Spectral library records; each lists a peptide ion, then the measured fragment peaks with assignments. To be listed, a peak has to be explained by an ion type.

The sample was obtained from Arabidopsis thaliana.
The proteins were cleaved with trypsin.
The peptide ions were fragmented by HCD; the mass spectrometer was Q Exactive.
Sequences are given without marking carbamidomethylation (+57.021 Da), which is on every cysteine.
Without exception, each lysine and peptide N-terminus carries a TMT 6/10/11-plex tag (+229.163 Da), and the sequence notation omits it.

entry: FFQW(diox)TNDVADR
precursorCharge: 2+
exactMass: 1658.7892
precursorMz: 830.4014
mz	norm. int.	ion
1485.668	202	b10
1299.624	85	b8
1283.567	294	y10
1200.550	608	b7
1183.524	64	b7-NH3
1136.490	110	y9
1119.478	71	y9-NH3
991.404	430	y8-NH3
971.481	86	b5
870.435	199	b4
821.886	169	prec-NH3²⁺
821.398	65	prec-H2O²⁺
790.367	112	y7
689.318	64	y6
652.366	327	b3
624.376	74	a3
524.305	296	b2
496.313	74	a2
460.251	827	y4
377.237	475	b1
361.182	94	y3
349.242	234	a1
344.157	91	y3-NH3
331.125	75	int(TND)
273.118	112	y2-NH3
230.170	852	cleaved tag
175.119	1000	y1
158.093	134	y1-NH3
$$$$
How sure: fairly high

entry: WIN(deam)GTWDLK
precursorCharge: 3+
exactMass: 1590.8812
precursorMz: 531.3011
mz	norm. int.	ion
1103.535	146	b7
802.430	431	b5
790.465	105	y4
784.419	209	b5-H2O
774.435	225	a5
773.434	23	y4-NH3
701.382	393	b4
673.383	41	a4
644.360	382	b3
604.386	862	y3
586.376	74	y3-H2O
529.333	380	b2
501.341	57	a2
489.359	821	y2
416.249	354	b1
388.258	58	a1
387.221	51	y4-NH3²⁺
376.275	1000	y1
302.114	67	int(WD)
288.132	25	int(TW)
260.138	53	int(TW-CO)
230.170	296	cleaved tag
159.091	915	imm(W)
$$$$
How sure: high